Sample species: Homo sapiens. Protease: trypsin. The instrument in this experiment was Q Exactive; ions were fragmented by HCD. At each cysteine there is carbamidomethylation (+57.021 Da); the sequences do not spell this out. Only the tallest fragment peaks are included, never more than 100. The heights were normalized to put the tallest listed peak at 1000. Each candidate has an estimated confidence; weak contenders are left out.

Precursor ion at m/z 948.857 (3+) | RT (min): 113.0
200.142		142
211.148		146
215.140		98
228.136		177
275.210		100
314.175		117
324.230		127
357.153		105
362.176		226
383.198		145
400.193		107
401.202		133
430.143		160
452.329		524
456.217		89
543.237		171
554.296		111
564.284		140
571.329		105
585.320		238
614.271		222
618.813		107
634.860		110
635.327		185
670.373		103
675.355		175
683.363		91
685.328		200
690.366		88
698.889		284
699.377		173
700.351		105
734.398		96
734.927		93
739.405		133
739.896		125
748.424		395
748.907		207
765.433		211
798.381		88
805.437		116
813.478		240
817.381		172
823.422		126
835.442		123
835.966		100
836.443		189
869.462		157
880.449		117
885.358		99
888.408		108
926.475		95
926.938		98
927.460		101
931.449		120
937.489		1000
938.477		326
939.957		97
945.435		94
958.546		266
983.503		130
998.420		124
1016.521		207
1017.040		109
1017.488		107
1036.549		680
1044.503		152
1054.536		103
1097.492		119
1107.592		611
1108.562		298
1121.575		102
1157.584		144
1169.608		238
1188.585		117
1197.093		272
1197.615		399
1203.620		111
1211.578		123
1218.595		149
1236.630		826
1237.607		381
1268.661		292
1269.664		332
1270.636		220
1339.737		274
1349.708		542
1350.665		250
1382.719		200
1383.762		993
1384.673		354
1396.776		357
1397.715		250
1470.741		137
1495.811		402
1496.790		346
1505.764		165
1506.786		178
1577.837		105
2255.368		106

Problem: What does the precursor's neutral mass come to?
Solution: First m/z − 1.00728, then × 3: 2843.549 Da.

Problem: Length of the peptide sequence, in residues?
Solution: 28 residues in total.

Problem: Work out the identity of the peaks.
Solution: {"y2": 275.210, "y7": 765.433, "y8": 880.449, "y9": 937.489, "y10": 1036.549, "y11": 1107.592, "y11++": 554.296, "y12": 1236.630, "y12++": 618.813, "y13": 1349.708, "y13++": 675.355, "y21++": 1016.521, "y24++": 1197.093, "b4": 452.329, "b7": 813.478, "b11": 1169.608, "b11++": 585.320, "b12++": 634.860, "b13": 1339.737, "b13++": 670.373, "b14": 1396.776, "b14++": 698.889, "b15": 1495.811, "b15++": 748.424, "b17++": 869.462, "y12-H2O": 1218.595, "y24-NH3++": 1188.585, "b14-NH3++": 690.366, "b15-H2O++": 739.405, "b15-NH3++": 739.896, "b25-NH3++": 1203.620, "int. VAG": 228.136, "int. IEA": 314.175, "int. PLL": 324.230, "int. PYT": 362.176}

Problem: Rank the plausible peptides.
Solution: KPLLPYTPGSDVAGVIEAVGDNASAFKK
Est. probability: 0.99